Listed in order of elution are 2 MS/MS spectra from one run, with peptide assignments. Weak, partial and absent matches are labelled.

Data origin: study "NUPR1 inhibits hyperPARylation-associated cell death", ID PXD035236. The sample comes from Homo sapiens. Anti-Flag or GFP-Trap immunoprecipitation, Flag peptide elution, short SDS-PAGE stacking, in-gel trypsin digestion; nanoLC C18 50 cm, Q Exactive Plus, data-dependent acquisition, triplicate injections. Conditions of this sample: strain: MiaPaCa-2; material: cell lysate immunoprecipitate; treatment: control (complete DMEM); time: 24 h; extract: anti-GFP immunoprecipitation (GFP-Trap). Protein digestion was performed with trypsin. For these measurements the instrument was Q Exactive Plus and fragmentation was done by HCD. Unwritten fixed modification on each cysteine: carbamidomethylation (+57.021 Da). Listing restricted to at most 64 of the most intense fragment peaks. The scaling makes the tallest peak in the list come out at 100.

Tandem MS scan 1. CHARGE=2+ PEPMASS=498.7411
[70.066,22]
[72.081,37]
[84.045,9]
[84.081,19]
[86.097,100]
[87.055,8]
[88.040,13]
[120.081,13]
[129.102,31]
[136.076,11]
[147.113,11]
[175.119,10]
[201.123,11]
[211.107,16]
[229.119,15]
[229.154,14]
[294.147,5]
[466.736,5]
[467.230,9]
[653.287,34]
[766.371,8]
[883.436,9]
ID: not identified
Observed mass: 995.468 Da

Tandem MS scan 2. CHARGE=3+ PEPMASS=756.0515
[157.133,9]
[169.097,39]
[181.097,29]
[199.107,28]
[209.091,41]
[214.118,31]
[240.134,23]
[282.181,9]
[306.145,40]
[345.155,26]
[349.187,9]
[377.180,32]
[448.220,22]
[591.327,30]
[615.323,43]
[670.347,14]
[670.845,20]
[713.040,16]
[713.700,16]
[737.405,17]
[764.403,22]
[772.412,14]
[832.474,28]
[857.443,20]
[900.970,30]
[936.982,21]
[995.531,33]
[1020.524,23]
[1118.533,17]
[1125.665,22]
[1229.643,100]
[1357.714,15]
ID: EPPAASWAVQPHYQLPTAFR
Reliability: probable
Modifications: none
From protein: Xaa-Arg dipeptidase (PM20D2, Q8IYS1)
Protein positions: 69-88
Observed mass: 2265.133 Da
Marked peaks: internal-PA (169.10); a2 (199.11); b2-H2O (209.09); internal-PAA (240.13); b3-H2O (306.15); internal-ASW (345.16); b4-H2O (377.18); b5-H2O (448.22); y5 (591.33); y10²⁺ (615.32); y11-H2O²⁺ (670.35); y11-NH3²⁺ (670.85); y19³⁺ (713.04); y13²⁺ (764.40); y7 (832.47); y14²⁺ (857.44); y15²⁺ (900.97); y8 (995.53); y18²⁺ (1020.52); y10 (1229.64); y11 (1357.71)